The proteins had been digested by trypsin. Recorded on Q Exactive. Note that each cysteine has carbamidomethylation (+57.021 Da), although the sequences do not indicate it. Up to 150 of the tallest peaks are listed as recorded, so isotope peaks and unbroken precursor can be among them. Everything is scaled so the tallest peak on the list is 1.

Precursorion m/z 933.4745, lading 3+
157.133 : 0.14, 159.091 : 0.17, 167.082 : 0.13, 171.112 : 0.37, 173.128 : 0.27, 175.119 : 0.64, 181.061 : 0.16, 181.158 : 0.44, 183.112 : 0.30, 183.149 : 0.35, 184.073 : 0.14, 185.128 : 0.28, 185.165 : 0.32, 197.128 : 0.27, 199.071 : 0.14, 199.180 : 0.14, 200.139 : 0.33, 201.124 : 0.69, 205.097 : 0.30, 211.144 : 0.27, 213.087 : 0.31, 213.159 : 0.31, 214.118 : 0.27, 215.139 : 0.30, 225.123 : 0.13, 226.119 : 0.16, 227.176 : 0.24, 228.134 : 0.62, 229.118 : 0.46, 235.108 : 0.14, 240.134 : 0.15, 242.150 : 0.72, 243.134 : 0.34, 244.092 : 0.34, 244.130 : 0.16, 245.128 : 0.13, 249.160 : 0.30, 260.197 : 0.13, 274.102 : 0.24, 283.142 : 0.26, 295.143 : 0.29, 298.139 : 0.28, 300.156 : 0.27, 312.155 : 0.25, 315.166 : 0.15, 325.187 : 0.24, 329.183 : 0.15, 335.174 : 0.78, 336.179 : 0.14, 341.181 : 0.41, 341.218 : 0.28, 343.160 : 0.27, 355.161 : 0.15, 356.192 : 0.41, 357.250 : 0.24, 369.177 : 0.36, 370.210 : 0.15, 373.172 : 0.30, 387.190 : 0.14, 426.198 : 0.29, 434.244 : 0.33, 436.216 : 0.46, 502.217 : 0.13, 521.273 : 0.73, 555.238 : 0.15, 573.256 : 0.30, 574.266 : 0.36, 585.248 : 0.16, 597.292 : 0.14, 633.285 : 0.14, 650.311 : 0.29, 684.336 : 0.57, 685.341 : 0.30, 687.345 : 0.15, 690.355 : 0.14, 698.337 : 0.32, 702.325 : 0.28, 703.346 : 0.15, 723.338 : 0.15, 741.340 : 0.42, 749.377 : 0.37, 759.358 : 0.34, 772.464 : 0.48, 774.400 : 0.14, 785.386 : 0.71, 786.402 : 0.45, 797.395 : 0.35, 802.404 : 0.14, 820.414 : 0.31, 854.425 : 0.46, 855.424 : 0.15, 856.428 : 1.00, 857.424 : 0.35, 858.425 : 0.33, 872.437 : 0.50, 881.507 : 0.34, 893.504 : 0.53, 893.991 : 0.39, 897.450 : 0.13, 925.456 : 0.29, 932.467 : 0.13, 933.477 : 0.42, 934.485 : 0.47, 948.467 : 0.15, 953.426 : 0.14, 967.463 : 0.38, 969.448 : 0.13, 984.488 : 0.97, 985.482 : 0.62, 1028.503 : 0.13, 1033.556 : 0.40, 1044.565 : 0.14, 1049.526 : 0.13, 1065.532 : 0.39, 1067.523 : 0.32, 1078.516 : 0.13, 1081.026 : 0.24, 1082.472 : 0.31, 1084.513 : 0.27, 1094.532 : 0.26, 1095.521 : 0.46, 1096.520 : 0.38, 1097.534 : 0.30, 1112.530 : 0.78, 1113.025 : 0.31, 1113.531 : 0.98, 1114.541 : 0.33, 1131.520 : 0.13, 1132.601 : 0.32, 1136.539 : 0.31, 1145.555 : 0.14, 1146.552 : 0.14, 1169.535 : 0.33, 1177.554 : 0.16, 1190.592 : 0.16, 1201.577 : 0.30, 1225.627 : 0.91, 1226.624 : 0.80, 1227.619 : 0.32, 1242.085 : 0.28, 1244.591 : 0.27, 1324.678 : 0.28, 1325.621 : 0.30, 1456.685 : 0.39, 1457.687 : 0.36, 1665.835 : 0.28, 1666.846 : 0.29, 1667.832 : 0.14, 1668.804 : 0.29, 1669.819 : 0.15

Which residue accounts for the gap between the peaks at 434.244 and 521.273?
Gap of 87.029 observed, consistent with residue mass 87.032 for serine (S).

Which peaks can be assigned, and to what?
335.174 y3 +GMK; 434.244 y4 +V; 521.273 y5 +S; 684.336 y6 +Y; 785.386 y7 +T; 856.428 y8 +A; 984.488 y9 +Q; 1112.530 y10 +Q; 1225.627 y11 +L; 1324.678 y12 +V; 274.102 b3 +ESG; 387.190 b4 +L; 573.256 b6 +GE; 759.358 b8 +SV; 872.437 b9 +I; 1131.520 b12 +SDG; 1244.591 b13 +L; 967.463 y9-NH3; 1094.532 y10-H2O; 1095.521 y10-NH3; 199.071 b2-H2O; 369.177 b4-H2O; 426.198 b5-H2O; 555.238 b6-H2O; 741.340 b8-H2O; 854.425 b9-H2O; 1456.685 b15-H2O; 1668.804 b17-H2O; 226.119 int. SVG-H2O; 228.134 int. GLG; 244.130 int. SVG; 300.156 int. LGE; 315.166 int. SGLG; 341.218 int. VLQ; 370.210 int. LQQ; 373.172 int. GESV; 336.179 y3 isotope; 685.341 y6 isotope; 855.424 b9-H2O isotope; 857.424 y8 isotope; 858.425 y8 2nd isotope; 1096.520 y10-NH3 isotope; 1113.531 y10 isotope; 1114.541 y10 2nd isotope; 1226.624 y11 isotope; 1227.619 y11 2nd isotope; 1457.687 b15-H2O isotope; 1669.819 b17-H2O isotope

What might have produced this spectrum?
ESGLGESVISDGLETVLQQATYSVGMK (prob. 99%)